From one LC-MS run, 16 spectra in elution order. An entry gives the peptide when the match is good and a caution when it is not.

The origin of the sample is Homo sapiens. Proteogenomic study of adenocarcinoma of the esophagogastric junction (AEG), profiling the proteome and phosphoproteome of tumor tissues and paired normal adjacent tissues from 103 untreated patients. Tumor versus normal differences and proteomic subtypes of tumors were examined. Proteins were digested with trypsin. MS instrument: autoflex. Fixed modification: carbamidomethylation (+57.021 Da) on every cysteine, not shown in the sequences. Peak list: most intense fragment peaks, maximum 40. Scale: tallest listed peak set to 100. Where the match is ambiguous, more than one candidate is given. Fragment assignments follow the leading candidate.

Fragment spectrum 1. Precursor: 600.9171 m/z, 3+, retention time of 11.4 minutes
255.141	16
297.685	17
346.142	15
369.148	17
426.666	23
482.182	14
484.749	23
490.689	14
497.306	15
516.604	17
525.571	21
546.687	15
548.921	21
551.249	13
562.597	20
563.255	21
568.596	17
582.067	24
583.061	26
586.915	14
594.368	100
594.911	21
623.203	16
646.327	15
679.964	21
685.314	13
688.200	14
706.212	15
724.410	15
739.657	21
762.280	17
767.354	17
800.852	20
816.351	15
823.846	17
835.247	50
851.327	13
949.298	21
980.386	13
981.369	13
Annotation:
y2-NH3+ 255.141
y5++ 297.685
b7-H3PO4++ 369.148
b9-H3PO4++ 490.689
y4+ 497.306
y5+ 594.368
p-H2O+++ 594.911
b6-H2O+ 688.200
b6+ 706.212
y14-NH3++ 823.846
b7+ 835.247
b8-H3PO4+ 851.327
b8+ 949.298
Matches:
  HQAS(+79.97)DSENEEPPKPR (confidence 0.65)
  HQASDS(+79.97)ENEEPPKPR (confidence 0.25)
Localization is not certain.

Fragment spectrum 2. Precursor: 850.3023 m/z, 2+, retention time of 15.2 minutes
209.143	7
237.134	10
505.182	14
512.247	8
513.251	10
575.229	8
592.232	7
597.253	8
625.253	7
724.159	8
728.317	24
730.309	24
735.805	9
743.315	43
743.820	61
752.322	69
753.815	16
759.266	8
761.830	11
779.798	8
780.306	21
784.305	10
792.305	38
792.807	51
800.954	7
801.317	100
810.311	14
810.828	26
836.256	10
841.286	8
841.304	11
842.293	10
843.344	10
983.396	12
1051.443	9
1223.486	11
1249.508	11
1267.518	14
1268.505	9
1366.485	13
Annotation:
a2+ 209.143
b2+ 237.134
b4+ 505.182
y4+ 512.247
y6+ 728.317
p-H3PO4++ 801.317
p-H2O++ 841.304
y7+ 843.344
y9-H3PO4+ 983.396
Matches:
  HVTS(+79.97)NAS(+79.97)DSESSYR (confidence 0.50)
  HVT(+79.97)SNAS(+79.97)DSESSYR (confidence 0.35)
Localization is not certain.

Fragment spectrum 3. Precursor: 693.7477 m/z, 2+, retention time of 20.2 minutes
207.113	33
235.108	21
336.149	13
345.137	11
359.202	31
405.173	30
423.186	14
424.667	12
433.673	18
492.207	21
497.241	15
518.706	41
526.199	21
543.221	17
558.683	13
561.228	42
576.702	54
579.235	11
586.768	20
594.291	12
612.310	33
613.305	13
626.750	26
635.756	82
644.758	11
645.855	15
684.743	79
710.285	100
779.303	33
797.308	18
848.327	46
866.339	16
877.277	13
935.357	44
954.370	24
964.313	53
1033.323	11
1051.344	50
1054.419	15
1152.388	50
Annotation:
a2+ 207.113
b2+ 235.108
b3+ 336.149
y3+ 359.202
b4-H2O+ 405.173
b4+ 423.186
y8-H3PO4++ 433.673
b5-H2O+ 492.207
y4+ 526.199
y10++ 576.702
b6-H3PO4+ 579.235
y6-H3PO4+ 612.310
p-H3PO4++ 644.758
p-H2O++ 684.743
y6+ 710.285
y7-H3PO4+ 779.303
y8-H3PO4+ 866.339
y7+ 877.277
y8+ 964.313
y9-H2O+ 1033.323
y9+ 1051.344
y10-H3PO4+ 1054.419
y10+ 1152.388
Matches:
  SFTSSS(+79.97)PSS(+79.97)PSR (confidence 0.90)

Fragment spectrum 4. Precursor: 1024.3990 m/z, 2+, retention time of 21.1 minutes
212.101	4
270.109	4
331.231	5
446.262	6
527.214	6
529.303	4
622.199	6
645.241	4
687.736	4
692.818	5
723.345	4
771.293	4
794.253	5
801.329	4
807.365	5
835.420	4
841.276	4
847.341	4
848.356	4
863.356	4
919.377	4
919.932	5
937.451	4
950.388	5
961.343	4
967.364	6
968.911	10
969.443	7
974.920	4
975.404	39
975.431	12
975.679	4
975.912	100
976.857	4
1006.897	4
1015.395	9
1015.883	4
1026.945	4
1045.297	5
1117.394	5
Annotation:
y3+ 331.231
y4+ 446.262
b5-H3PO4+ 527.214
y5-H2O+ 529.303
b7-H3PO4+ 771.293
p-H3PO4++ 975.404
p-H2O++ 1015.395
p-NH3++ 1015.883
Matches:
  GRES(+79.97)DEDTEDASETDLAK (confidence 0.45)
  GRESDEDTEDAS(+79.97)ETDLAK (confidence 0.05)
  GRESDEDTEDASET(+79.97)DLAK (confidence 0.05)
Localization is not certain.

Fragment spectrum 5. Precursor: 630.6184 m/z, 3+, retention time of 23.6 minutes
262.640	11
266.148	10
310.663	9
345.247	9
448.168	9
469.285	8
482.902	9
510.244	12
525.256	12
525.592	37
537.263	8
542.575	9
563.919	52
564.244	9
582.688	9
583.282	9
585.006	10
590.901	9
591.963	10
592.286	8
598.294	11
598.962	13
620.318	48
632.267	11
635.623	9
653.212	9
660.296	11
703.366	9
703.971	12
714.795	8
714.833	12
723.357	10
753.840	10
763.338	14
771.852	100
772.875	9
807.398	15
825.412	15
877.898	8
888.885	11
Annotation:
y5++ 310.663
y5+ 620.318
b6+ 660.296
y6-H3PO4+ 703.366
y14-NH3++ 763.338
y14++ 771.852
y16++ 888.885
Matches:
  LSM(+15.99)PQSAAVSTT(+79.97)PPHNR (confidence 0.45)
  LSM(+15.99)PQSAAVS(+79.97)TTPPHNR (confidence 0.35)
  LSM(+15.99)PQSAAVST(+79.97)TPPHNR (confidence 0.10)
Localization is not certain.

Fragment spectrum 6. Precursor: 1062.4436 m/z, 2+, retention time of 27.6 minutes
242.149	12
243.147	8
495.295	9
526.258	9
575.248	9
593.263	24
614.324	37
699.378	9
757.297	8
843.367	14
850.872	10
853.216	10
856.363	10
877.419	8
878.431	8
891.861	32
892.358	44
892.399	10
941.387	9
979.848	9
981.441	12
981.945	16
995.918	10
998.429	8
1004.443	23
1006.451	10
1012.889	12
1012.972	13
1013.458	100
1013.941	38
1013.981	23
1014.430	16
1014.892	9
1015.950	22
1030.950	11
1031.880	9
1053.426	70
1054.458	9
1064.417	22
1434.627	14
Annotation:
b11-H3PO4++ 575.248
b6-H3PO4+ 593.263
y7-CH4SO+ 699.378
y8+ 877.419
p-H3PO4++ 1013.458
p-H2O++ 1053.426
Matches:
  EHSGLS(+79.97)PQDDTNSGM(+15.99)SIPR (confidence 0.25)
  EHS(+79.97)GLSPQDDTNSGM(+15.99)SIPR (confidence 0.20)
  EHSGLSPQDDT(+79.97)NSGM(+15.99)SIPR (confidence 0.10)
Localization is not certain.

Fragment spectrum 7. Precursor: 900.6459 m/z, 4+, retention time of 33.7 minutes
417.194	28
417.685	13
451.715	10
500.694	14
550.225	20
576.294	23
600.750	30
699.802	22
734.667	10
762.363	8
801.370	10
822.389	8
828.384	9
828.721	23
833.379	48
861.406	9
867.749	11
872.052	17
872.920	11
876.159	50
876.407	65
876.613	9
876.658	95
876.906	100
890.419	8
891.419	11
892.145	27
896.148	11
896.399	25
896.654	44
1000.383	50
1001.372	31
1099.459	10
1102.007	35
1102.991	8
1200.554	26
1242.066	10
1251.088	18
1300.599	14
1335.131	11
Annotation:
y8++ 417.194
y9++ 500.694
y10++ 550.225
y6+ 576.294
y11++ 600.750
y13++ 699.802
b20+++ 734.667
y8+ 833.379
p-H3PO4++++ 876.159
p-H3PO4++++ iso1 876.407
p-H3PO4++++ iso2 876.658
p-H3PO4++++ iso3 876.906
b16++ 891.419
p-H2O++++ 896.148
p-NH3++++ 896.399
p-NH3++++ iso1 896.654
y9+ 1000.383
y10+ 1099.459
b22++ 1200.554
b23-H2O++ 1242.066
b23++ 1251.088
b24++ 1300.599
b25-H3PO4++ 1335.131
Matches:
  YRPENTPEPVSTSVSHYGAEPTTVS(+79.97)PCPSSSAK (confidence 0.60)

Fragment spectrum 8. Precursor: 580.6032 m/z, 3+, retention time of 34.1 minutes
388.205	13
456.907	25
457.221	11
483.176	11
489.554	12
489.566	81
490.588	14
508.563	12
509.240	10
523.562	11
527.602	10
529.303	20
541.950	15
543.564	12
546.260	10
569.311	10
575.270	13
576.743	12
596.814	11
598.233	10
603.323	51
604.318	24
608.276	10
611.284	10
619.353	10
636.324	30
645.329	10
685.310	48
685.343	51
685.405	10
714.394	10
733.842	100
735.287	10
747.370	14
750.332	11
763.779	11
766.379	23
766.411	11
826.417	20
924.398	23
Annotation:
y13+++ 489.566
y5+ 603.323
y10++ 608.276
y12-H3PO4++ 636.324
y12++ 685.310
y13++ 733.842
y8-H3PO4+ 826.417
y8+ 924.398
Matches:
  TATPPGYKPGS(+79.97)PPSFR (confidence 0.90)

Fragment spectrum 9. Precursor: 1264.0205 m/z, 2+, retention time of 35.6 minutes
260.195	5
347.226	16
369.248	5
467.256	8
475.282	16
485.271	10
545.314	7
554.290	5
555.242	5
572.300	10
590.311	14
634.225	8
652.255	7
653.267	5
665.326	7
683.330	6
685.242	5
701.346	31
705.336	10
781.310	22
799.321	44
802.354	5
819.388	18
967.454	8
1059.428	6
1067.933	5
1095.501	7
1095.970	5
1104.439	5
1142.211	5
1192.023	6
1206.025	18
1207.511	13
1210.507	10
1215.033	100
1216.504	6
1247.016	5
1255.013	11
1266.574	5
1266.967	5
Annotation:
y2+ 260.195
y3+ 347.226
y4+ 475.282
b5-H3PO4+ 485.271
b6-H3PO4+ 572.300
y5+ 590.311
b6-H2O+ 652.255
b7-H3PO4+ 701.346
y6+ 705.336
b13++ 781.310
b7+ 799.321
y7-NH3+ 802.354
y7+ 819.388
b9+ 1059.428
y9+ 1095.501
y10+ 1210.507
p-H3PO4++ 1215.033
p-H2O++ 1255.013
Matches:
  KLSSS(+79.97)SEPYEEDEFNDDQSIK (confidence 0.30)
  KLS(+79.97)SSSEPYEEDEFNDDQSIK (confidence 0.25)
  KLSS(+79.97)SSEPYEEDEFNDDQSIK (confidence 0.25)
  KLSSSS(+79.97)EPYEEDEFNDDQSIK (confidence 0.15)
Localization is not certain.

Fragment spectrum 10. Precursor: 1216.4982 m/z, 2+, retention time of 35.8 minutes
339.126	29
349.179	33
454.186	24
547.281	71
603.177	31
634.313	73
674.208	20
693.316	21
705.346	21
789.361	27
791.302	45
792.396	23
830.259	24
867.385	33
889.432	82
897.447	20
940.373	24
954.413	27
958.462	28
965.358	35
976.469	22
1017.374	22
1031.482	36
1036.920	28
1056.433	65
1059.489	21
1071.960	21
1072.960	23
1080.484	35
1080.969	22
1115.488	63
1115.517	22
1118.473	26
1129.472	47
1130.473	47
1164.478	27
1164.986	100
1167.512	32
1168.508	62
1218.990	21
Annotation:
y3+ 349.179
y5+ 547.281
y6+ 634.313
y7+ 705.346
b10-H3PO4+ 867.385
y9+ 889.432
b11-H3PO4+ 954.413
y10-H3PO4+ 958.462
b10+ 965.358
y10+ 1056.433
y22-H3PO4++ 1080.484
y22++ 1129.472
y23-NH3++ 1164.478
p-H3PO4++ 1167.512
Matches:
  SSPGDS(+79.97)PSAVSPNLS(+79.97)PSASPTSSR (confidence 0.65)
  SSPGDSPS(+79.97)AVSPNLS(+79.97)PSASPTSSR (confidence 0.15)
  SSPGDSPSAVS(+79.97)PNLS(+79.97)PSASPTSSR (confidence 0.05)
Localization is not certain.

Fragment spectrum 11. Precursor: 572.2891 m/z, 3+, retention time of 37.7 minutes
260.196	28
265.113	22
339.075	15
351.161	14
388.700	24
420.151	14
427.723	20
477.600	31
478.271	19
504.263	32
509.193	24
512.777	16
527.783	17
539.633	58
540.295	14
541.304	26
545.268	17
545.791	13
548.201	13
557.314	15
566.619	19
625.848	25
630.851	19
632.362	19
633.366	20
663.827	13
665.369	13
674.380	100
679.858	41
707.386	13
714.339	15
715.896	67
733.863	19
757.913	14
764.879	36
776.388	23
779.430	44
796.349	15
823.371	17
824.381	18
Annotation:
y2+ 260.196
y4+ 504.263
p-H3PO4+++ 539.633
b5-H2O+ 548.201
b10-H3PO4++ 557.314
p-NH3+++ 566.619
y10++ 625.848
y5+ 632.362
b11++ 663.827
y11-H2O++ 665.369
y11++ 674.380
y12-H3PO4++ 715.896
y12++ 764.879
b7+ 823.371
b7+ iso1 824.381
Matches:
  SVT(+79.97)PTKEFLKDEIK (confidence 0.95)

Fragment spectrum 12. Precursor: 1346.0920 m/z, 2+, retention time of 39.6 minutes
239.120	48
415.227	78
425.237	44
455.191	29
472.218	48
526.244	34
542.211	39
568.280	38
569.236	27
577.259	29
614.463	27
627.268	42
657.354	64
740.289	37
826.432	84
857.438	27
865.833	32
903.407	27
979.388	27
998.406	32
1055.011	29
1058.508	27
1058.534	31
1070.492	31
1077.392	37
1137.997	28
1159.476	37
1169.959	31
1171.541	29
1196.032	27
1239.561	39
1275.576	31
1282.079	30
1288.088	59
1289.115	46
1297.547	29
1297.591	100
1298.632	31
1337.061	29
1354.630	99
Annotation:
y4+ 415.227
y6+ 657.354
b7-H3PO4+ 740.289
y8+ 857.438
y20-NH3++ 1070.492
b9-H2O+ 1077.392
b11-H3PO4+ 1239.561
p-H2O++ 1337.061
y13+ 1354.630
Matches:
  T(+79.97)HTDSSEKELEPEAAEEALENGPK (confidence 0.60)

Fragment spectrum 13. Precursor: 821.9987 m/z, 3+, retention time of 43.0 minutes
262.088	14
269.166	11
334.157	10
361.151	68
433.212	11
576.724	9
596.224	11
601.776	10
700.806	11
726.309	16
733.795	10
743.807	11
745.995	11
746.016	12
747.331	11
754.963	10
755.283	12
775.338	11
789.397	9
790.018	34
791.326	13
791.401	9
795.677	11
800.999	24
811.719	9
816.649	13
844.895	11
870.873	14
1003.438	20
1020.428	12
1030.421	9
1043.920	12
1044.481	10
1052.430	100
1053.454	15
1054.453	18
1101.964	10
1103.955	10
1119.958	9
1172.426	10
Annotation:
b2+ 262.088
b3+ 361.151
y17-H3PO4++ 1003.438
y17-CH4SO++ 1020.428
y17-NH3++ 1043.920
y17++ 1052.430
y18++ 1101.964
y9-H2O+ 1172.426
Matches:
  M(+15.99)NVPETMNEVLDM(+15.99)S(+79.97)DDEVRK (confidence 0.45)
  M(+15.99)NVPETM(+15.99)NEVLDMS(+79.97)DDEVRK (confidence 0.10)
Localization is not certain.

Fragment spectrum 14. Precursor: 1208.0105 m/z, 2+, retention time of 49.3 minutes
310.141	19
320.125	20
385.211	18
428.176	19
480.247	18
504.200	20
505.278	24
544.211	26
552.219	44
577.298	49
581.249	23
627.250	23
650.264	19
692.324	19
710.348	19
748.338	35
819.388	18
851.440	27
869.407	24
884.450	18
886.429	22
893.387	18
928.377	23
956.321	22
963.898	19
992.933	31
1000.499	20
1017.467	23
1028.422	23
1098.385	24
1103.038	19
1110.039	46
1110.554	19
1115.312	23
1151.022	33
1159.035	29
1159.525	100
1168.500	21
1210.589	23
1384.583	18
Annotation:
internal PPD 310.141
b4+ 552.219
y5+ 577.298
y6+ 692.324
y8-NH3+ 869.407
y8+ 886.429
p-H3PO4++ 1159.035
b10+ 1168.500
Matches:
  RLS(+79.97)DSPVFDAPPS(+79.97)PPDSLSDR (confidence 0.60)
  RLSDS(+79.97)PVFDAPPS(+79.97)PPDSLSDR (confidence 0.25)
Localization is not certain.

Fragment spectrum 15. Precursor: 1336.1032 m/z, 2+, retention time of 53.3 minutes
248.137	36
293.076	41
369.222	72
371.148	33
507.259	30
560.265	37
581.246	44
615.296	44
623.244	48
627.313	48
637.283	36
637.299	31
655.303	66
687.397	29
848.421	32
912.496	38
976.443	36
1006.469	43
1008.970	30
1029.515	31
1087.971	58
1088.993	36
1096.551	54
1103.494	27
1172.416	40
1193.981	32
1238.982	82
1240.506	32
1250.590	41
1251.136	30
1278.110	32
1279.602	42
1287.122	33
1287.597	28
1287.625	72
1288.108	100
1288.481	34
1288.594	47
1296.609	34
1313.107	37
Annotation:
y5+ 623.244
a7+ 627.313
b7-H2O+ 637.299
b7+ 655.303
y9+ 1006.469
y19++ 1008.970
y12-H3PO4+ 1279.602
p-H3PO4++ 1287.122
p-H3PO4++ iso1 1287.625
Matches:
  GLNPDGTPALSTLGGFS(+79.97)PASKPSS(+79.97)PR (confidence 0.40)
  GLNPDGTPALSTLGGFS(+79.97)PASKPS(+79.97)SPR (confidence 0.10)
Localization is not certain.

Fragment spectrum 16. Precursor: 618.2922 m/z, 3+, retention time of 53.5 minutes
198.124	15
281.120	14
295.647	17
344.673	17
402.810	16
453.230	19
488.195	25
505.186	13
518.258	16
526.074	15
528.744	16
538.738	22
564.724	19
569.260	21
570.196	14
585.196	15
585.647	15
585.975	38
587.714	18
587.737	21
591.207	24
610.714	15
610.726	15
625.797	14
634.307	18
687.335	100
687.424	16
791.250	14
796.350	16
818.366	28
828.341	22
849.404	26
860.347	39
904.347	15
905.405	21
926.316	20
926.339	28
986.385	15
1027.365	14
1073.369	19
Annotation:
b2-H3PO4+ 198.124
y4++ 295.647
y3+ 453.230
b9++ 518.258
p-H3PO4+++ 585.647
y5+ 687.335
y6+ 818.366
b7+ 849.404
y7+ 905.405
Matches:
  KS(+79.97)PTLLEVSMPHFMR (confidence 0.95)